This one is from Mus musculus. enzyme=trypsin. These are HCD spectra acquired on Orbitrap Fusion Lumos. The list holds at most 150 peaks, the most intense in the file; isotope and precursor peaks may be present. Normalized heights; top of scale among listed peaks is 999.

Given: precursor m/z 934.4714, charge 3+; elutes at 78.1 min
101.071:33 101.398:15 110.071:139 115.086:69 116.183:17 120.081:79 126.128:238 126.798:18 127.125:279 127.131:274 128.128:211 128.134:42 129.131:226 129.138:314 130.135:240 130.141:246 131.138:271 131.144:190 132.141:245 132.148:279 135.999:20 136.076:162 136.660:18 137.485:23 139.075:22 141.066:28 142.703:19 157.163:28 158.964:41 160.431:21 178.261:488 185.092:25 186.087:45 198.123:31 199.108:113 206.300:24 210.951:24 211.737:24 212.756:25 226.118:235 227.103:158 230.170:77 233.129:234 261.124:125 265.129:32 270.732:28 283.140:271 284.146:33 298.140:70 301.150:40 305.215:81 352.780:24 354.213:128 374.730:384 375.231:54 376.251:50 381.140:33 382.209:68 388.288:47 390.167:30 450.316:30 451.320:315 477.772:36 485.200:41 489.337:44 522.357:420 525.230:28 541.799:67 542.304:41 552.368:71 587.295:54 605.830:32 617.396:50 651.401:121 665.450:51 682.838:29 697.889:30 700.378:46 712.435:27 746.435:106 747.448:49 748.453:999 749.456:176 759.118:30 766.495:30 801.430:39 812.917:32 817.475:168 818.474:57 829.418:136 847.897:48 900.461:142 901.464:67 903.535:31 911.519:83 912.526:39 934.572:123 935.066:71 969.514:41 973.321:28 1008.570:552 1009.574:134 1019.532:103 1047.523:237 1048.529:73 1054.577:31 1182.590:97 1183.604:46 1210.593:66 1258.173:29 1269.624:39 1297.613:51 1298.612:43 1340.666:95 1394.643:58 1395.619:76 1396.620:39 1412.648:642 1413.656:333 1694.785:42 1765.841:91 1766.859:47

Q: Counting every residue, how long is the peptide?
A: Residues: 22.

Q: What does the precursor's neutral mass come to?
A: From (m/z − 1.00728) × 3 we get 2800.392 Da.

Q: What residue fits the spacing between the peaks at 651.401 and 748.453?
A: A difference of 97.052 is observed; it matches proline (P), residue mass 97.053.

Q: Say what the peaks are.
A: 451.320 -> y1, 522.357 -> y2, 651.401 -> y3, 748.453 -> y4, 374.730 -> y4++, 911.519 -> y5, 1008.570 -> y6, 587.295 -> b5, 700.378 -> b6, 829.418 -> b7, 900.461 -> b8, 1047.523 -> b9, 1210.593 -> b10, 1297.613 -> b11, 1412.648 -> b12, 1694.785 -> b15, 847.897 -> b15++, 1394.643 -> b12-H2O, 1395.619 -> b12-NH3, 801.430 -> a7, 1019.532 -> a9, 1182.590 -> a10, 1269.624 -> a11, 186.087 -> int QG, 198.123 -> int PQ-CO, 199.108 -> int PE-CO, 226.118 -> int PQ, 227.103 -> int PE, 233.129 -> int PY-CO, 261.124 -> int PY, 283.140 -> int PQG, 298.140 -> int PEA, 382.209 -> int PQGV, 390.167 -> int YPE, 101.071 -> Q immonium, 120.081 -> F immonium, 136.076 -> Y immonium, 305.215 -> intact tag, 126.128 -> reporter, 127.125 -> reporter, 127.131 -> reporter, 128.128 -> reporter, 128.134 -> reporter, 129.131 -> reporter, 129.138 -> reporter, 130.135 -> reporter, 130.141 -> reporter, 131.138 -> reporter, 131.144 -> reporter, 132.141 -> reporter, 132.148 -> reporter, 284.146 -> int PQG isotope, 375.231 -> y4++ isotope, 749.456 -> y4 isotope, 901.464 -> b8 isotope, 912.526 -> y5 isotope, 1009.574 -> y6 isotope, 1048.529 -> b9 isotope, 1298.612 -> b11 isotope, 1396.620 -> b12-NH3 isotope, 1413.656 -> b12 isotope

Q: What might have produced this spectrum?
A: RGPFELEAFYSDPQGVPYPEAK(tmtpro), highly likely, 90%

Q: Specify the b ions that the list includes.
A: b5, b6, b7, b8, b9, b10, b11, b12 and b15.

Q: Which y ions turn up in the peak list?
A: y1, y2, y3, y4, y5 and y6.

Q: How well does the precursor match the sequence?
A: The error is -3.9 ppm relative to the theoretical m/z of 934.4750.

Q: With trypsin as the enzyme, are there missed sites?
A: It contains 1, located after R1.